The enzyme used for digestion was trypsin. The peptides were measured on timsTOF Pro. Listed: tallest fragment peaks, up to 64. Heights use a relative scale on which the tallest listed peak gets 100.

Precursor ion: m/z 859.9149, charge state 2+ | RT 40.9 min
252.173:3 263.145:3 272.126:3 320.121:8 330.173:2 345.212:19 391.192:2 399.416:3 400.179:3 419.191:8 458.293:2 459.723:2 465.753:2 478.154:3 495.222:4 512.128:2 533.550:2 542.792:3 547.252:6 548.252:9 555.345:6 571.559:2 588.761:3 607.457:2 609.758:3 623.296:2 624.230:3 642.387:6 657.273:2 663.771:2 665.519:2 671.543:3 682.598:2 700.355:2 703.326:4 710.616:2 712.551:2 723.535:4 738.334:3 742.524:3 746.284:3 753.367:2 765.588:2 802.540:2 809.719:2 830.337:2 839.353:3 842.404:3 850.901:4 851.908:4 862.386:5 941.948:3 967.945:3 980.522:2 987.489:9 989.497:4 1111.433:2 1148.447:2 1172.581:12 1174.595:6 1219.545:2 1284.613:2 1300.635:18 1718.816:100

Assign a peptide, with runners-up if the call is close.
FGDVQGQESESPLPTK (confidence 99%)

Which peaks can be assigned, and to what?
320.121: b3
345.212: y3
400.179: int. GDVQ
419.191: b4
458.293: y4
547.252: b5
555.345: y5
642.387: y6
700.355: y13(2+)
850.901: precursor-18(2+)
987.489: y9
1172.581: y11
1300.635: y12
1718.816: precursor